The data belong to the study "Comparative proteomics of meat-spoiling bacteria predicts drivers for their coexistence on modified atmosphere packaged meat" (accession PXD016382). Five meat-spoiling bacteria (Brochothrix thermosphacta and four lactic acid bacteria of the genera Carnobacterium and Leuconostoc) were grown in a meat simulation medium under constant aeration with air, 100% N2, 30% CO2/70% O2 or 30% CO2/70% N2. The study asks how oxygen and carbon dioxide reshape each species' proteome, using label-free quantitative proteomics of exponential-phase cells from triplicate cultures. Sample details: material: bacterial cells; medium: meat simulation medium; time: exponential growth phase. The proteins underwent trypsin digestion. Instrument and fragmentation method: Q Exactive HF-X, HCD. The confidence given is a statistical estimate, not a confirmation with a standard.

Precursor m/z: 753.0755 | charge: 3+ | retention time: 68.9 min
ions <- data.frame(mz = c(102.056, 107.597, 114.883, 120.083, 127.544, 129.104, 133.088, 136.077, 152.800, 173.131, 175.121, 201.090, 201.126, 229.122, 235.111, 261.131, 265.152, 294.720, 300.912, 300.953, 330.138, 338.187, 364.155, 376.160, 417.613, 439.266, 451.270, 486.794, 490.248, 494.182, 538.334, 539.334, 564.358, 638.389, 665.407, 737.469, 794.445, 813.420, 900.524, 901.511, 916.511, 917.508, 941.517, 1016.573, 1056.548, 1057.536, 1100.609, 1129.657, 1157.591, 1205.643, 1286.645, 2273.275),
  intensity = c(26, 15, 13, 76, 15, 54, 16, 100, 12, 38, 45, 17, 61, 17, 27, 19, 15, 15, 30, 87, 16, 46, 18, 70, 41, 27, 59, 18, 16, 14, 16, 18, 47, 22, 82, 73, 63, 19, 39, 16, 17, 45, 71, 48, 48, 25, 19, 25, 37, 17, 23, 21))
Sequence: KAPDLLVYAETDFETILYR (99%)
Modifications: none
Elemental formula: C105H161N23O32
Error: +16.3 ppm
Explained intensity: 56%
Bond coverage: 13 of 18
Neutral mass: 2256.205 Da
Peak annotations:
136.077 → immonium Y
665.407 → y5
120.083 → immonium F
737.469 → b7
941.517 → y7
794.445 → y6
201.126 → internal DL-28
451.270 → y3
1056.548 → y8
564.358 → y4
338.187 → y2
175.121 → y1
900.524 → b8
1157.591 → y9
235.111 → internal YA
102.056 → immonium E
1286.645 → y10
638.389 → b6
1100.609 → b10
364.155 → internal YAE
201.090 → internal AE
229.122 → internal DL